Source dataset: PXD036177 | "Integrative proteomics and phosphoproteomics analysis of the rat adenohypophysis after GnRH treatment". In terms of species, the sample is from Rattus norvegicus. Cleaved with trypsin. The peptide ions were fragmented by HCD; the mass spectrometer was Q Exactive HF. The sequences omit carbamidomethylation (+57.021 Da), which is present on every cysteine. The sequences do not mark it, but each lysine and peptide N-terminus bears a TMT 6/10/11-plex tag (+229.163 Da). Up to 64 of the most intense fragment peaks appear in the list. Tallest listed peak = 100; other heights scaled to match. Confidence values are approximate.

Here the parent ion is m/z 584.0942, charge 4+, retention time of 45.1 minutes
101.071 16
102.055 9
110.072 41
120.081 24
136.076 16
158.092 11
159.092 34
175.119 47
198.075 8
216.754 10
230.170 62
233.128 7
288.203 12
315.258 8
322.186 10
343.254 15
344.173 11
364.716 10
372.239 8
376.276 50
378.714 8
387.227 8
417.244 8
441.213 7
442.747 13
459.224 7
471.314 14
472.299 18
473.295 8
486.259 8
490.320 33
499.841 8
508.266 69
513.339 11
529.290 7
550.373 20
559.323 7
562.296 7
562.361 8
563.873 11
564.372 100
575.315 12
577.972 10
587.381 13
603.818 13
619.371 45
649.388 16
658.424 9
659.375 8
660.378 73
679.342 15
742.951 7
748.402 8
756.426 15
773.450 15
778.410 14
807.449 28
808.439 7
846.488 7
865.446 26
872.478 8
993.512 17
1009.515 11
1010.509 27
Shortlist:
- IQLWKPPYTEENK (very strong, 99%)
Modifications: only the fixed ones; Chemical formula: C101[13C]12H176N21[15N]3O28; Calculated monoisotopic mass: 2332.3400 Da; Share of listed intensity explained: 39%; Cleavages seen: 8 of 12; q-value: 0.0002; Taxon: Rattus norvegicus; Measured neutral mass: 2332.348 Da
Annotation:
376.276 y_1+
490.320 y_2+
619.371 y_3+
748.402 y_4+
603.818 y_8++
343.254 b_1+
471.314 b_2+
564.372 b_5++
742.951 b_8++
473.295 y_2-NH3+
773.450 y_9-H2O++
315.258 a_1+
459.224 internal-PPYT
101.071 Imm-Q
102.055 Imm-E
136.076 Imm-Y
159.092 Imm-W
230.170 tag ion